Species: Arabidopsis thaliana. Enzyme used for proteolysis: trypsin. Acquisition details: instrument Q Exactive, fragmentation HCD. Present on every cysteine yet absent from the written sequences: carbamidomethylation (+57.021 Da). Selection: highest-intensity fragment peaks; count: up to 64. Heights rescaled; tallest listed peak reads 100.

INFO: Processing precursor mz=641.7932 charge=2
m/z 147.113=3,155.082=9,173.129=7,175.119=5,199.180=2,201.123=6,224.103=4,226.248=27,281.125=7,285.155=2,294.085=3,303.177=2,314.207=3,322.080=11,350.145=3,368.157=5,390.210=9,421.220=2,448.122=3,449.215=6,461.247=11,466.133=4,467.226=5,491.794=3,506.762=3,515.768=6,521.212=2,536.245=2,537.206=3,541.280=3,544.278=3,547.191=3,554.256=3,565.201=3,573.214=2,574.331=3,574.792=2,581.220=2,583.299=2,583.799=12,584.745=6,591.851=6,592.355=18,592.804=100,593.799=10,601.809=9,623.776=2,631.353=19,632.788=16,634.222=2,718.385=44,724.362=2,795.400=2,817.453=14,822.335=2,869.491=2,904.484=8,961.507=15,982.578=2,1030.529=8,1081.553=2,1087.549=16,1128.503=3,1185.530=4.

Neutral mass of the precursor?
In daltons, 1281.572, from (m/z − 1.00728) × 2.

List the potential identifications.
PGS[+79.9663]GSVSGLASQR
ID confidence: secure, 99%

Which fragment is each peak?
592.804 → precursor-H3PO4 2+
718.385 → y7
631.353 → y6
632.788 → precursor-H2O 2+
1087.549 → y12-H3PO4
961.507 → y10
817.453 → y8
322.080 → b3
461.247 → y4
155.082 → b2
390.210 → y3
1030.529 → y11-H3PO4
904.484 → y9
281.125 → b4-H3PO4
515.768 → y11-H3PO4 2+
175.119 → y1
467.226 → b6-H3PO4
368.157 → b5-H3PO4
466.133 → b5
1185.530 → y12
224.103 → b3-H3PO4
448.122 → b5-H2O
547.191 → b6-H2O
565.201 → b6
537.206 → a6
1128.503 → y11
554.256 → b7-H3PO4
544.278 → y12-H3PO4 2+
574.331 → y5
294.085 → a3
724.362 → b9-H3PO4
303.177 → y2
634.222 → b7-H2O
795.400 → b10-H3PO4
822.335 → b9

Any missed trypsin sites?
It has none.

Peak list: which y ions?
y1, y2, y3, y4, y5, y6, y7, y8, y9, y10, y11 and y12.

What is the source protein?
Phosphatidylserine decarboxylase proenzyme 3 (PSD3, A4GNA8), residues 33 to 45; it is shared, with other genes numbering 1.